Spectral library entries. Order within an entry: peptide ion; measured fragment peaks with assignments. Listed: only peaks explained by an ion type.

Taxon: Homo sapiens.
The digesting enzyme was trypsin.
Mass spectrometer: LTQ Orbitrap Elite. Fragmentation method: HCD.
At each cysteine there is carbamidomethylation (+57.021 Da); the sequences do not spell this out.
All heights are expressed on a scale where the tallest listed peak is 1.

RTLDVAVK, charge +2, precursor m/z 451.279
- 112.087 | 0.12 [R-NH3 immonium]
- 129.103 | 1.00 [y1-H2O]
- 130.087 | 0.34 [y1-NH3]
- 147.113 | 0.50 [y1]
- 246.181 | 0.12 [y2]
- 416.286 | 0.04 [y4]
- 486.268 | 0.21 [b4]
- 585.340 | 0.16 [b5]
- 628.383 | 0.07 [a6]
- 639.341 | 0.04 [b6-NH3]
- 656.374 | 0.37 [b6]
- 755.444 | 0.10 [b7]
Assignment confidence: fairly high

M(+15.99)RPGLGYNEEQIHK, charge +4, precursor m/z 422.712
- 110.072 | 0.45 [H immonium]
- 112.087 | 0.12 [R-NH3 immonium]
- 129.103 | 1.00 [y1-H2O]
- 130.087 | 0.33 [y1-NH3]
- 136.076 | 0.76 [Y immonium]
- 147.113 | 0.60 [y1]
- 266.162 | 0.14 [y2-H2O]
- 284.172 | 0.19 [y2]
- 394.221 | 0.24 [b4-CH4SO]
- 449.224 | 0.09 [y7^2]
- 458.221 | 0.42 [b4]
- 559.266 | 0.10 [y9^2]
- 654.364 | 0.11 [y5]
- 783.398 | 0.11 [y6]
- 897.442 | 0.11 [y7]
Assignment confidence: fairly high

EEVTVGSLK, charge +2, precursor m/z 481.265
- 129.103 | 0.47 [y1-H2O]
- 130.087 | 0.19 [y1-NH3]
- 147.113 | 0.43 [y1]
- 226.119 | 0.07 [int VGS-H2O]
- 231.098 | 0.32 [a2]
- 241.082 | 0.33 [b2-H2O]
- 242.186 | 0.05 [y2-H2O]
- 244.129 | 0.05 [int VGS]
- 259.093 | 0.25 [b2]
- 260.197 | 0.22 [y2]
- 340.150 | 0.12 [b3-H2O]
- 347.229 | 0.13 [y3]
- 386.243 | 0.10 [y4-H2O]
- 404.251 | 0.86 [y4]
- 441.199 | 0.22 [b4-H2O]
- 503.320 | 0.54 [y5]
- 586.354 | 0.06 [y6-H2O]
- 604.368 | 1.00 [y6]
- 703.438 | 0.46 [y7]
Assignment confidence: high

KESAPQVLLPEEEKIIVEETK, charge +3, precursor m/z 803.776
- 129.103 | 1.00 [y1-H2O]
- 130.087 | 0.15 [y1-NH3]
- 147.113 | 0.35 [y1]
- 169.097 | 0.09 [int AP]
- 185.164 | 0.07 [int VL-CO]
- 199.108 | 0.08 [int PE-CO]
- 213.160 | 0.09 [int VL]
- 226.119 | 0.38 [int PQ]
- 227.103 | 0.10 [int PE]
- 240.135 | 0.32 [b2-H2O]
- 248.161 | 0.38 [y2]
- 258.145 | 0.18 [b2]
- 321.164 | 0.12 [b6^2]
- 325.186 | 0.30 [int PQV]
- 341.221 | 0.07 [int QVL]
- 345.178 | 0.07 [b3]
- 356.145 | 0.10 [int PEE]
- 359.193 | 0.09 [y3-H2O]
- 370.700 | 0.25 [b7^2]
- 377.205 | 0.08 [y3]
- 416.218 | 0.19 [b4]
- 427.250 | 0.07 [b8^2]
- 438.275 | 0.25 [int PQVL]
- 485.189 | 0.12 [int PEEE]
- 506.247 | 0.12 [y4]
- 551.359 | 0.18 [int PQVLL]
- 605.321 | 0.19 [y5]
- 641.328 | 0.30 [b6]
- 713.372 | 0.10 [y12-H2O^2]
- 718.404 | 0.28 [y6]
- 722.385 | 0.66 [y12^2]
- 740.400 | 0.52 [b7]
- 778.921 | 0.12 [y13^2]
- 831.488 | 0.33 [y7]
- 835.469 | 0.09 [y14^2]
- 853.484 | 0.49 [b8]
- 949.538 | 0.07 [b9-NH3]
- 959.568 | 0.09 [y8]
- 966.566 | 0.51 [b9]
- 997.559 | 0.16 [y17^2]
- 998.061 | 0.25 [y17^2 isotope]
- 1088.621 | 0.08 [y9]
- 1217.647 | 0.11 [y10]
- 1346.688 | 0.07 [y11]
- 1425.739 | 0.07 [y12-H2O]
- 1443.763 | 0.79 [y12]
- 1450.763 | 0.07 [b13]
- 1556.823 | 0.13 [y13]
Assignment confidence: high

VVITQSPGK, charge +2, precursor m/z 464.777
- 129.103 | 1.00 [y1-H2O]
- 130.087 | 0.38 [y1-NH3]
- 147.113 | 0.84 [y1]
- 171.149 | 0.61 [a2]
- 187.109 | 0.08 [y2-NH3]
- 199.144 | 0.28 [b2]
- 204.135 | 0.12 [y2]
- 300.156 | 0.07 [y6-H2O^2]
- 301.189 | 0.27 [y3]
- 388.220 | 0.12 [y4]
- 516.277 | 0.06 [y5]
- 617.326 | 0.24 [y6]
- 712.397 | 0.05 [y7-H2O]
- 730.411 | 0.47 [y7]
- 829.475 | 0.09 [y8]
Assignment confidence: high